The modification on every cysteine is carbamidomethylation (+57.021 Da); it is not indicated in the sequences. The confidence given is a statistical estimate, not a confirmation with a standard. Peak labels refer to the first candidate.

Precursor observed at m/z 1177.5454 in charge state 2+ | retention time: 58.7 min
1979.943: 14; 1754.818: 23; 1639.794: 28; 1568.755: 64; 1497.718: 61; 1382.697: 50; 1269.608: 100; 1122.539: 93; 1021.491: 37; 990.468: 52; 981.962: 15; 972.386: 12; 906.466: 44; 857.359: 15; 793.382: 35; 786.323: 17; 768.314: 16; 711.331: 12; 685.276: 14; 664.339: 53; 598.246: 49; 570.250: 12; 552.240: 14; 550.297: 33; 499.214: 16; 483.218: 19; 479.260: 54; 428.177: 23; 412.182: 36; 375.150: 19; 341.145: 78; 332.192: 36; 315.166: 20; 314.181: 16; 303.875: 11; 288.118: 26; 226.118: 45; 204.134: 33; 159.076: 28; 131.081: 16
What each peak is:
a2 131.08
b2 159.08
y2 204.13
int. PQ 226.12
b3 288.12
y3-H2O 314.18
y3-NH3 315.17
y3 332.19
int. PQD 341.15
b4 375.15
int. PQDA 412.18
int. SPQD 428.18
y4 479.26
int. PQDAA 483.22
y5 550.30
int. PQDAAD 598.25
y6 664.34
b8-H2O 768.31
b8 786.32
y7 793.38
b9 857.36
y8 906.47
b10 972.39
y18-NH3++ 981.96
y18++ 990.47
y9 1021.49
y10 1122.54
y11 1269.61
y12 1382.70
y13 1497.72
y14 1568.76
y15 1639.79
y16 1754.82
y18 1979.94
Top candidate: SAESPQDAADLFTDLENAFQGK - confident, 99%
Modified residues: none
Chemical formula: C101H152N26O39
Precursor mass error: +2.2 ppm
Cleavages seen: 18 of 21
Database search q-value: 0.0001
From protein: Gamma-tubulin complex component 3 (TUBGCP3, Q96CW5)
Residues whose order the peaks leave open: S1-A2, P5-Q6, G21-K22

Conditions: Organism of origin: Homo sapiens. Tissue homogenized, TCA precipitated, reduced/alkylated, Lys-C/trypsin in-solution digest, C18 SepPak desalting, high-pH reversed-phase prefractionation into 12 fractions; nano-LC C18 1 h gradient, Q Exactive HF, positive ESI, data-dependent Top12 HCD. The sample: material: right atrium biopsy; clinical group: mitral valve regurgitation; fraction: 2. The protein sample was treated with trypsin for digestion. Fragmented using HCD.